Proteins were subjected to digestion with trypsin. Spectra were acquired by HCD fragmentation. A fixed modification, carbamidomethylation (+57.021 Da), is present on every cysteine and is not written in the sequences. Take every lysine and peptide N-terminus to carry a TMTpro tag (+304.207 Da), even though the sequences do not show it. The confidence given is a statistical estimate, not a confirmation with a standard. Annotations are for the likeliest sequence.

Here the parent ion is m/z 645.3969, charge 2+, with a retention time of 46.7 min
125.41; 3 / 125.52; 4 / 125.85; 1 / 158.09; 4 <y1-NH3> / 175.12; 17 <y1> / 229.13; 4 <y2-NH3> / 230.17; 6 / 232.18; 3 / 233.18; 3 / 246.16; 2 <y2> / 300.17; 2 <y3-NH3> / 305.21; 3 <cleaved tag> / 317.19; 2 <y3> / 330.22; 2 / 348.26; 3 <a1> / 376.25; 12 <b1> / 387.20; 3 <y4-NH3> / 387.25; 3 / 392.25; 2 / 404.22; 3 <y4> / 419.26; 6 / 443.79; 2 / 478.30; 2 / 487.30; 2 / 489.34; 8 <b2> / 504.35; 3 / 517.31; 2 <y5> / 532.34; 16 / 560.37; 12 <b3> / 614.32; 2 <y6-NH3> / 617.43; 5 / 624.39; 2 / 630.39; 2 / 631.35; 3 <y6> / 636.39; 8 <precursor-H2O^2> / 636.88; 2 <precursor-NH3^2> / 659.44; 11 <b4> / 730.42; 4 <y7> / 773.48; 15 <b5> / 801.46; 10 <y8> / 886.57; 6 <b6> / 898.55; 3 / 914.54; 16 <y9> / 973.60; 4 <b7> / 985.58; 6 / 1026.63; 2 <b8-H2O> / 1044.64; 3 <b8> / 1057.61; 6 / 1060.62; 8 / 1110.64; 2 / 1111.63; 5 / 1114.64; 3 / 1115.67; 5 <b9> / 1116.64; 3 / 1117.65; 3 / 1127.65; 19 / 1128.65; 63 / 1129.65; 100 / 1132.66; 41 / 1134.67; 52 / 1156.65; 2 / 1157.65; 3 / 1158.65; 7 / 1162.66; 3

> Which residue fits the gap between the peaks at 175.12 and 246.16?
Gap of 71.04 observed, consistent with residue mass 71.04 for alanine (A).

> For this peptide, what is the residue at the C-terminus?
That is arginine (R).

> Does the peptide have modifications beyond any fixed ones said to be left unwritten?
Nope.

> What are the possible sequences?
ALAVNISAAR (confident, 99%)

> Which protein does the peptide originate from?
T-complex protein 1 subunit zeta (Cct6a, P80317), residues 19 to 28.

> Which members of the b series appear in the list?
b1, b2, b3, b4, b5, b6, b7, b8 and b9.